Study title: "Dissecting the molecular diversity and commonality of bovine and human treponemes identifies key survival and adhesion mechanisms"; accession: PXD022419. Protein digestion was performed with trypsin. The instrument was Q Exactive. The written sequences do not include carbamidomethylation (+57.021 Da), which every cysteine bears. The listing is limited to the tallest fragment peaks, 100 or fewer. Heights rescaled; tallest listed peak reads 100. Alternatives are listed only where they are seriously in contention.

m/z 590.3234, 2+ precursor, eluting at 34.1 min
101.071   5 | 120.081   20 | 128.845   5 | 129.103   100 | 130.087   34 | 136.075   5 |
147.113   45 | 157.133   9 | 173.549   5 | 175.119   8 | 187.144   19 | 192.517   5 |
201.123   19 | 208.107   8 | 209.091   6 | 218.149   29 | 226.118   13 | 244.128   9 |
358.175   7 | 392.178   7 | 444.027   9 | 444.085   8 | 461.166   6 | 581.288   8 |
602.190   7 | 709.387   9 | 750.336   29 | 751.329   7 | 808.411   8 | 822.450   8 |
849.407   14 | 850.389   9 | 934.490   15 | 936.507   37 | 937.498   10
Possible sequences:
1. DKNIAADVIAK plus a sodium ion in place of a proton (+21.982 Da), site not determined [0.90]
Observed mass: 1178.632 Da
Fragment annotation: y1-H2O 129.10 | y1-NH3 130.09 | y1 147.11 | y2-NH3 201.12 | y2 218.15 | b2-H2O 226.12 | b2 244.13 | b3 358.18 | y7 709.39 | b7 750.34 | b8 849.41 | y9 936.51